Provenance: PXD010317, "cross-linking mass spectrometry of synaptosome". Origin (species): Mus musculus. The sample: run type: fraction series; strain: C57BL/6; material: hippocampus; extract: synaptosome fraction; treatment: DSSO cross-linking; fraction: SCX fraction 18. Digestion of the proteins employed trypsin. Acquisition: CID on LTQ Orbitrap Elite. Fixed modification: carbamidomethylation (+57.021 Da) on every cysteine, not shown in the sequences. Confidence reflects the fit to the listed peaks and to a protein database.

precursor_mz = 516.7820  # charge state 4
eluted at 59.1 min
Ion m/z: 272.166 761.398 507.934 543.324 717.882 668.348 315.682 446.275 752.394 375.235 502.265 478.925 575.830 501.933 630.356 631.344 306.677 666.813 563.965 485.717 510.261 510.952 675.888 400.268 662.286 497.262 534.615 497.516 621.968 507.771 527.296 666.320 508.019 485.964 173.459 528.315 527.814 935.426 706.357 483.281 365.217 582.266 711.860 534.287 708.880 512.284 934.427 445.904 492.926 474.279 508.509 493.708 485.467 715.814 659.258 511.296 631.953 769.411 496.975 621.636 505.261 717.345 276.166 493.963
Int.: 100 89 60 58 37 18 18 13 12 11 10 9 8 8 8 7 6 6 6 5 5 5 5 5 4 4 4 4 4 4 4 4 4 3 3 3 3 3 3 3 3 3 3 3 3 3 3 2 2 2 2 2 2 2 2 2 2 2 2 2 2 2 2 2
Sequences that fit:
* ERIQPEEKPVEVSPAVTR - 0.90
Mods: none; Error: -1.1 ppm; Explained intensity: 75%; Backbone bonds with an ion: 7 of 17; Neutral mass: 2063.099 Da
Peak identities:
  272.166 y5++
  276.166 y2
  306.677 y6-H2O++
  315.682 y6++
  365.217 y7++
  375.235 y3
  445.904 b11+++
  446.275 y4
  478.925 b12+++
  507.934 b13+++
  510.261 b4-NH3
  512.284 precursor-H2O++++
  527.296 b4
  543.324 y5
  563.965 b15+++
  630.356 y6
  668.348 b11++
  708.880 b12-H2O++
  717.882 b12++
  752.394 b13-H2O++
  761.398 b13++
  769.411 y14++